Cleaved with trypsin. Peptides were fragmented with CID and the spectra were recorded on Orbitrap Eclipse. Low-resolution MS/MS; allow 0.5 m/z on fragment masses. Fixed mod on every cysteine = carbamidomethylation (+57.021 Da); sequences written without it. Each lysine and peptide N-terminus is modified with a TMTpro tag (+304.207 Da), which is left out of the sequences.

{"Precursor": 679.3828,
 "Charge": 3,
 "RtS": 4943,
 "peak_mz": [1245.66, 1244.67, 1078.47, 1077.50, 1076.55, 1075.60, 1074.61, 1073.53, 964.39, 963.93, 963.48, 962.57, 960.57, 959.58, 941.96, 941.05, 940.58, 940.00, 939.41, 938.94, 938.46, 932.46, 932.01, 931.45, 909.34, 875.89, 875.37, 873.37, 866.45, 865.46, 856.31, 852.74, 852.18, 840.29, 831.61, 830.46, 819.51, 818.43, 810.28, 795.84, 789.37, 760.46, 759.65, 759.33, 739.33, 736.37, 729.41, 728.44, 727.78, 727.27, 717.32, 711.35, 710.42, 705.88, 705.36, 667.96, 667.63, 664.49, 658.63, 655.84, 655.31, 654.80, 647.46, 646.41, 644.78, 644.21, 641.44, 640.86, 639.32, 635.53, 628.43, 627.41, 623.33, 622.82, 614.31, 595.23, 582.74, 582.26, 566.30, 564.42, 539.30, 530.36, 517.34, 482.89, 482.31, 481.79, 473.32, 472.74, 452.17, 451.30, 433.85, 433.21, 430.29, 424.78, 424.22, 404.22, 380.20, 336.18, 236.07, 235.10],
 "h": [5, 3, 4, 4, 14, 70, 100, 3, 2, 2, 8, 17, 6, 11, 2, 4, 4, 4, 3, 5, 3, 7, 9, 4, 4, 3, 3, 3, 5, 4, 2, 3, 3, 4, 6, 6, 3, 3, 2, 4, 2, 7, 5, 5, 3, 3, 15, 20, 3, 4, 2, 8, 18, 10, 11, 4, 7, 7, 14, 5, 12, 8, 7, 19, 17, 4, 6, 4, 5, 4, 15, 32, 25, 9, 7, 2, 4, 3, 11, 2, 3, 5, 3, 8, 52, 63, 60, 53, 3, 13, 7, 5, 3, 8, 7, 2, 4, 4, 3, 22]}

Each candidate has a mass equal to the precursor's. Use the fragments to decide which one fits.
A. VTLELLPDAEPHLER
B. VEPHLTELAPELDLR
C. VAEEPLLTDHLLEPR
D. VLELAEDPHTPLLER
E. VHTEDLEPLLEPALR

D (VLELAEDPHTPLLER). b and y ions matched to peaks: 3 for A, 6 for B, 7 for C, 22 for D and 4 for E.

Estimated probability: 99%
Explained peaks: b7 1074.61, b7 iso1 1075.60, y8(2+) 481.79, y8-H2O(2+) 472.74, y5 627.41, y6 728.44, b3 646.41, y6-H2O 710.42, y8 962.57, b9(2+) 655.31, b10(2+) 705.36, b6 959.58, b14(2+) 932.01, y6-H2O iso1 711.35, y8 iso1 963.48, y13(2+) 760.46, b3 iso1 647.46, b6 iso1 960.57, b5 830.46, y7(2+) 433.21, y11(2+) 639.32, y4 530.36, y7 865.46, b2 517.34, b1 404.22